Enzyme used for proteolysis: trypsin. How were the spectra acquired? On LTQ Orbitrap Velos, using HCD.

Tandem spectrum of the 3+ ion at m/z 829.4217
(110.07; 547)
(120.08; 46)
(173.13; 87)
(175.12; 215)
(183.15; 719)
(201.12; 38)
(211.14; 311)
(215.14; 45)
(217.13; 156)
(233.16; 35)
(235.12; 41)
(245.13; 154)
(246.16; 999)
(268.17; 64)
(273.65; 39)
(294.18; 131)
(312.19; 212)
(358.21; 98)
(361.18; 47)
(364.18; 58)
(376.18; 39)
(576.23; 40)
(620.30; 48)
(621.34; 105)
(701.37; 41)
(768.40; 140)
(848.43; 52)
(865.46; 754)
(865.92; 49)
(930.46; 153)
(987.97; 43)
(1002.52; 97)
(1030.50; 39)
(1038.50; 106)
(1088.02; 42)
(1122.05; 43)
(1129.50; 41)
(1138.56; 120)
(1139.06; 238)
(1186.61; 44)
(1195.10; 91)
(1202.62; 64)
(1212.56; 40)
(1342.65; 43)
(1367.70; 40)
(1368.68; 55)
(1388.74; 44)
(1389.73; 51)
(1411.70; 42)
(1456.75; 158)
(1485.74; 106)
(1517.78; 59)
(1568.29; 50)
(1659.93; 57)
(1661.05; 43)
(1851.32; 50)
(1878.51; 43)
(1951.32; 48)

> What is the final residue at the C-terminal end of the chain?
R, arginine.

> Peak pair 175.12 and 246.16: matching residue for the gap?
The interval measures 71.04 and matches alanine (A), residue mass 71.04.

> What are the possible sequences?
PLTVTDEGREWTVHPFLFDAR
Chance of being right: 99%

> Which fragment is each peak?
H immonium (110.07), F immonium (120.08), int TV-CO (173.13), y1 (175.12), a2 (183.15), int TV (201.12), b2 (211.14), int LT (215.14), int PF-CO (217.13), int HP (235.12), int PF (245.13), y2 (246.16), b3-H2O (294.18), b3 (312.19), int PFL (358.21), y3 (361.18), int LFD (376.18), y5 (621.34), y6 (768.40), y7-NH3 (848.43), y7 (865.46), y15++ (930.46), y16++ (987.97), y8 (1002.52), y17++ (1038.50), y19++ (1138.56), y19++ isotope (1139.06), y20++ (1195.10)

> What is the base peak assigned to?
m/z 246.16 is y2: the last 2 residues (AR), charge 1+.